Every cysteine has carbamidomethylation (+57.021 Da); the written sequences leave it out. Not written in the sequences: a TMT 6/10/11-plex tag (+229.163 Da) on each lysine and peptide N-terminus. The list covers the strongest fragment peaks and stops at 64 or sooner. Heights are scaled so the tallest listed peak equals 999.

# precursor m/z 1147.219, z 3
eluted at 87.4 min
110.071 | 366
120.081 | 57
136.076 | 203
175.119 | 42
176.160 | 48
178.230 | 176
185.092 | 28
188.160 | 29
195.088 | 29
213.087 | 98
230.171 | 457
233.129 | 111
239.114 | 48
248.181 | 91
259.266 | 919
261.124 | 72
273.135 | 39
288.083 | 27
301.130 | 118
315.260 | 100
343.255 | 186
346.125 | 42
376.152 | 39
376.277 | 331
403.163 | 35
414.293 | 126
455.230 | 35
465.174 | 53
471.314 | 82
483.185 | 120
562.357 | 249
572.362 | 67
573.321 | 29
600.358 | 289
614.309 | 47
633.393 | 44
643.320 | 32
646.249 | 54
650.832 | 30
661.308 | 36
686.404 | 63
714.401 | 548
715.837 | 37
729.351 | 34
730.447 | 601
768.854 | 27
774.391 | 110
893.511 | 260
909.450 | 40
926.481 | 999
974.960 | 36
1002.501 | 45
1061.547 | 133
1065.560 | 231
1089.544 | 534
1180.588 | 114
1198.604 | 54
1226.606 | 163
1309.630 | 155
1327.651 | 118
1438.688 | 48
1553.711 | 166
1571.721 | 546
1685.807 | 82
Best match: IAGENPDYHTEDLFN(deam)AIEN(deam)GDYPAWK (0.55) or IAGENPDYHTEDLFNAIEN(deam)GDYPAWK with an M+1 precursor (0.35)
The extra dalton could be deamidation or an isotope peak.
Source protein: Vegetative catalase (katA, P26901)
Protein's organism: Bacillus subtilis
Annotation, assuming the first: H immonium at 110.071, F immonium at 120.081, Y immonium at 136.076, internal PD-CO at 185.092, internal PD at 213.087, whole tag at 230.171, internal YP-CO at 233.129, internal HT at 239.114, internal YP at 261.124, internal YH-CO at 273.135, internal N(deam)GD at 288.083, internal YH at 301.130, a1 at 315.260, b1 at 343.255, internal TED at 346.125, internal PDY at 376.152, y1 at 376.277, b2 at 414.293, b3 at 471.314, internal HTED at 483.185, y2 at 562.357, a4 at 572.362, b4 at 600.358, y3 at 633.393, a5 at 686.404, b5 at 714.401, y4 at 730.447, y5 at 893.511, b7-NH3 at 909.450, b7 at 926.481, a8 at 1061.547, y7 at 1065.560, b8 at 1089.544, y8 at 1180.588, a9 at 1198.604, b9 at 1226.606, y9 at 1309.630, b10 at 1327.651, b11-H2O at 1438.688, b12-H2O at 1553.711, b12 at 1571.721

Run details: The analysed material came from Bacillus subtilis PY79. The sample: strain: PY79; material: mature spores; extract: high pH reversed-phase peptide fraction; fraction: 2. Cleaved with trypsin. Mass spectrometer used: Orbitrap Fusion.